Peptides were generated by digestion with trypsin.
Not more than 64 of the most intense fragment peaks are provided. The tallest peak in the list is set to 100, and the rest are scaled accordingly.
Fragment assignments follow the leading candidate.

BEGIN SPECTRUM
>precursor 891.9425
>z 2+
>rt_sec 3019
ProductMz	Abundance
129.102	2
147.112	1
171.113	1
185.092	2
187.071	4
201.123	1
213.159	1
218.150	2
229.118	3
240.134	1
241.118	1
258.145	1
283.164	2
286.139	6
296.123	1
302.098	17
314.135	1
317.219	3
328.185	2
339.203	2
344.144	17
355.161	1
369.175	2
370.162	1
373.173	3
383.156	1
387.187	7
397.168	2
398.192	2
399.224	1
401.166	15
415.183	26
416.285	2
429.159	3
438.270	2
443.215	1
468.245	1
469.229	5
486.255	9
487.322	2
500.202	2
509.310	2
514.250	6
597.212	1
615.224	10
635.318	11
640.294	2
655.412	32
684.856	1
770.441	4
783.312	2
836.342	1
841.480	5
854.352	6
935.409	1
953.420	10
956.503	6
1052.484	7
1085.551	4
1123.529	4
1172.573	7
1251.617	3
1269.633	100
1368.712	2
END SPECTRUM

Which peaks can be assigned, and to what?
ion	m/z
y1+ +K	147.11
y2+ +A	218.15
y3+ +V	317.22
y4+ +V	416.29
y5+ +A	487.32
y7+ +PA	655.41
y8+ +D	770.44
y9+ +A	841.48
y10+ +D	956.50
y11+ +E	1085.55
y12+ +S	1172.57
y13+ +P	1269.63
y13++	635.32
y14+ +V	1368.71
y14++	684.86
b2+ +LD	229.12
b3+ +D	344.14
b4+ +A	415.18
b5+ +V	514.25
y1-H2O+	129.10
y13-H2O+	1251.62
b4-H2O+	397.17
a2+	201.12
a4+	387.19
a5+	486.26
internal-AV	171.11
internal-PS	185.09
internal-DA	187.07
internal-PAA	240.13
internal-DAV	286.14
internal-PSE-H2O	296.12
internal-DDA	302.10
internal-PSE	314.14
internal-PAAV	339.20
internal-ADPA	355.16
internal-DDAV	401.17
internal-PSED	429.16
internal-PAAVV	438.27
internal-PSEDA	500.20
internal-PAAVVA	509.31
internal-PSEDAD	615.22

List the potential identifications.
LDDAVPSEDADPAAVVAK
ID confidence: almost certain

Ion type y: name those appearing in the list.
y1, y2, y3, y4, y5, y7, y8, y9, y10, y11, y12, y13 and y14.

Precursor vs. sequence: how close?
With a calculated m/z of 891.9414, the error comes to +1.2 ppm.

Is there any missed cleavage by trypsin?
No.